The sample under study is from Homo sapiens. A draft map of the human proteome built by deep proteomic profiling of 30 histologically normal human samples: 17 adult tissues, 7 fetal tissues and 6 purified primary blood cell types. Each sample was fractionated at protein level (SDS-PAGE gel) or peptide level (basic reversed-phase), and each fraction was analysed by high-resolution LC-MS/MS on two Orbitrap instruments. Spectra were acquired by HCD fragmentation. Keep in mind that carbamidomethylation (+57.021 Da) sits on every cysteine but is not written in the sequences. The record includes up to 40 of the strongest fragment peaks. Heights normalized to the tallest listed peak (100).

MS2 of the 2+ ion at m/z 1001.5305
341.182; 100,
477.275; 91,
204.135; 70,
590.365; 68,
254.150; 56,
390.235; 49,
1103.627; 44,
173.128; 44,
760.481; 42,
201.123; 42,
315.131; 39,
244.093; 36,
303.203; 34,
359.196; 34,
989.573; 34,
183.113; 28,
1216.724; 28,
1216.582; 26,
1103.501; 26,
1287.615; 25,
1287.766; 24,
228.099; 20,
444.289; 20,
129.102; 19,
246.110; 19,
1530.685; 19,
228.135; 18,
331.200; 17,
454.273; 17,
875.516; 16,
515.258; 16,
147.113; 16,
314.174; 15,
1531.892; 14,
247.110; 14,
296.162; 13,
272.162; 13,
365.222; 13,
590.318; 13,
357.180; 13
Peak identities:
| m/z | ion |
|---|---|
| 129.102 | y1-18 |
| 147.113 | y1 |
| 173.128 | a2 |
| 183.113 | b2-18 |
| 201.123 | b2 |
| 204.135 | y2 |
| 228.099 | int SAS-18 |
| 228.135 | int IN |
| 244.093 | int NE |
| 246.110 | int SAS |
| 254.150 | b3-18 |
| 272.162 | b3 |
| 296.162 | int EAL-18 |
| 303.203 | y3 |
| 314.174 | int EAL |
| 315.131 | int NEA |
| 331.200 | a4 |
| 341.182 | b4-18 |
| 357.180 | int INE |
| 359.196 | b4 |
| 390.235 | y4 |
| 454.273 | b5-18 |
| 477.275 | y5 |
Top hit: LSASINEALNNN(+0.98)GILSSVGK, probability 50%; LSASIN(+0.98)EALNNNGILSSVGK, probability 15%; LSASINEALNN(+0.98)NGILSSVGK, probability 10%; LSASINEALN(+0.98)NNGILSSVGK, probability 10%; anything else, probability 15%